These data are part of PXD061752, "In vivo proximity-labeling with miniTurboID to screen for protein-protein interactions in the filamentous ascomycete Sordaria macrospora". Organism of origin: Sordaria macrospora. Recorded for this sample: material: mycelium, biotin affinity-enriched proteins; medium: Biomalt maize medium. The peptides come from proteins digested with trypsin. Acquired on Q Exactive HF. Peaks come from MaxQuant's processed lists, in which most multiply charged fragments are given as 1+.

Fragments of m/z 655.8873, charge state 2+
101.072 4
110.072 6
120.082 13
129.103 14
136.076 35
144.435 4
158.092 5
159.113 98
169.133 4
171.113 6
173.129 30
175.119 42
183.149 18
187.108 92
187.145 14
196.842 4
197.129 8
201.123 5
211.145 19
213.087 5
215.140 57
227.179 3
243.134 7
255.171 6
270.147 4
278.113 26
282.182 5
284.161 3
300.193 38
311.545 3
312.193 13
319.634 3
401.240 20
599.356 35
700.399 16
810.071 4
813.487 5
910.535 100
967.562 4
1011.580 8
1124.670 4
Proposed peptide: SVLTPLTPVIDR (0.99)
Intensity explained: 76%
Bond coverage: 7 of 11
Source protein: 1,4-alpha-glucan-branching enzyme (SMACR_04163, A0A8S8ZS78)
Location: 507-518
Taxon: Sordaria macrospora
Termini: one end was not made by the enzyme
Peak assignments: y8 = 910.535, a2 = 159.113, b2 = 187.108, internal LT = 215.140, y1 = 175.119, b3 = 300.193, y5 = 599.356, b4 = 401.240, internal PL = 211.145, internal PL-CO = 183.149, y6 = 700.399, internal LT-CO = 187.145, internal LTP = 312.193, y9 = 1011.580, internal PV = 197.129, y1-NH3 = 158.092, y7 = 813.487, b3-H2O = 282.182, internal PV-CO = 169.133, y10 = 1124.670